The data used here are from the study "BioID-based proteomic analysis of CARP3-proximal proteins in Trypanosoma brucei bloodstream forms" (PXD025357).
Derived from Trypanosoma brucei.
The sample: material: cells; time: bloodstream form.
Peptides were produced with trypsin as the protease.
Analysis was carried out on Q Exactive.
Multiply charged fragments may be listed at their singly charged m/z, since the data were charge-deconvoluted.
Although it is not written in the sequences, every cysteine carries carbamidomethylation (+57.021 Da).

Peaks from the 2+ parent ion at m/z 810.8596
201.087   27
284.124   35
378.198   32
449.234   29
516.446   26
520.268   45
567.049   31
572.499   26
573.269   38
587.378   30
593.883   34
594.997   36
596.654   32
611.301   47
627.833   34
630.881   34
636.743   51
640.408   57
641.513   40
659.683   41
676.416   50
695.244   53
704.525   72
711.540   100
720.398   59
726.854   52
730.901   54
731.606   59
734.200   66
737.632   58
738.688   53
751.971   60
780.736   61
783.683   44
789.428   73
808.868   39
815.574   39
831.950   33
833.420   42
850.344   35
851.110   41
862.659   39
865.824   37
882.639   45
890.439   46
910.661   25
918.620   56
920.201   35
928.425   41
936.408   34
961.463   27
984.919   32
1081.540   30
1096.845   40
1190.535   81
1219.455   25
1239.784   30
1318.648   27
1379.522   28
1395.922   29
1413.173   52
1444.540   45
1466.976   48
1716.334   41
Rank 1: EATEGGDANANAAAGSSK
ID confidence: 90%
Mods: none
Calculated mass: 1619.7023 Da
Explained intensity: 12%
From protein: Uncharacterized protein (Tb03.3K10.370, Q57V56)
Residues whose order the peaks leave open: E1-A2, T3-E4, G5-D7, N9-A12, G15-K18
Marked peaks:
b2 201.087
b3-H2O 284.124
y4 378.198
y5 449.234
y6 520.268
y10 890.439
y11 961.463
y14 1190.535